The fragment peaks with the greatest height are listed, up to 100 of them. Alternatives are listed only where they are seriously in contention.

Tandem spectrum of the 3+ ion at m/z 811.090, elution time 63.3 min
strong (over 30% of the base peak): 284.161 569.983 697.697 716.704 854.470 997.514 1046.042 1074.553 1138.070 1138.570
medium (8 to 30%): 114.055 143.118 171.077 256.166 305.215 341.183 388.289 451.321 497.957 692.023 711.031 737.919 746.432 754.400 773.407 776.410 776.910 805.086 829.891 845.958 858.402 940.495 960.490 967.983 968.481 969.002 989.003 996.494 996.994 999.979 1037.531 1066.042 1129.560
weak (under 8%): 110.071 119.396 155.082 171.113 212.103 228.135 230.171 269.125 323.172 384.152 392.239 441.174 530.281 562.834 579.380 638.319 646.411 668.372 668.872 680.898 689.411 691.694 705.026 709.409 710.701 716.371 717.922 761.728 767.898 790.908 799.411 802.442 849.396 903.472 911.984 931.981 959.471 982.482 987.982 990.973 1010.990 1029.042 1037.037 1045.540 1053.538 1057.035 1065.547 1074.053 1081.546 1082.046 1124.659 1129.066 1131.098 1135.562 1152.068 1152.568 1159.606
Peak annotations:
m/z 451.321: y1
m/z 1124.659: y6
m/z 562.834: y6²⁺
m/z 689.411: y8²⁺
m/z 717.922: y9²⁺
m/z 746.432: y10²⁺
m/z 854.470: y12²⁺
m/z 911.984: y13²⁺
m/z 940.495: y14²⁺
m/z 969.002: y15²⁺
m/z 997.514: y16²⁺
m/z 1046.042: y17²⁺
m/z 1074.553: y18²⁺
m/z 716.704: y18³⁺
m/z 1131.098: y19²⁺
m/z 754.400: y19³⁺
m/z 1159.606: y20²⁺
m/z 773.407: y20³⁺
m/z 114.055: b1
m/z 171.077: b2
m/z 284.161: b3
m/z 341.183: b4
m/z 990.973: b20²⁺
m/z 680.898: y8-NH3²⁺
m/z 709.409: y9-NH3²⁺
m/z 737.919: y10-NH3²⁺
m/z 802.442: y11-NH3²⁺
m/z 845.958: y12-NH3²⁺
m/z 903.472: y13-NH3²⁺
m/z 931.981: y14-NH3²⁺
m/z 960.490: y15-NH3²⁺
m/z 989.003: y16-NH3²⁺
m/z 1037.037: y17-H2O²⁺
m/z 1037.531: y17-NH3²⁺
m/z 1065.547: y18-H2O²⁺
m/z 1066.042: y18-NH3²⁺
m/z 323.172: b4-H2O
m/z 256.166: a3
m/z 805.086: p-H2O³⁺
m/z 143.118: internal GL-CO
m/z 155.082: internal GP
m/z 171.113: internal GL
m/z 212.103: internal GPG
m/z 228.135: internal GLG
m/z 269.125: internal GPGG
m/z 384.152: internal PGGGD
m/z 305.215: cleaved tag
Putative peptide: (ac)-AGLGPGGGDSEGGPRPLFC(cam)RK(tmtpro) (very strong, 99%)
Monoisotopic mass: 2430.2399 Da
Cleavages seen: 14 of 20
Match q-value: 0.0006

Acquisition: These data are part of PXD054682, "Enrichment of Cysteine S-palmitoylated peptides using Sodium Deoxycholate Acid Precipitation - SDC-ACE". Species in the dataset: Acyrthosiphon pisum and Mus musculus. Sample conditions: material: tissue membrane protein fraction (pooled TMT mix of six tissues); tmt channels: kidney, heart, brain, liver, brown adipose tissue, white adipose tissue (2 replicates each), tissue mixture; extract: SDC-ACE enriched de-palmitoylated peptides; method: TMTpro labelling, high pH RP fractionation, Orbitrap Exploris 480, HCD; fraction: high pH fraction 04. The protease here was trypsin. Dissociation method: HCD.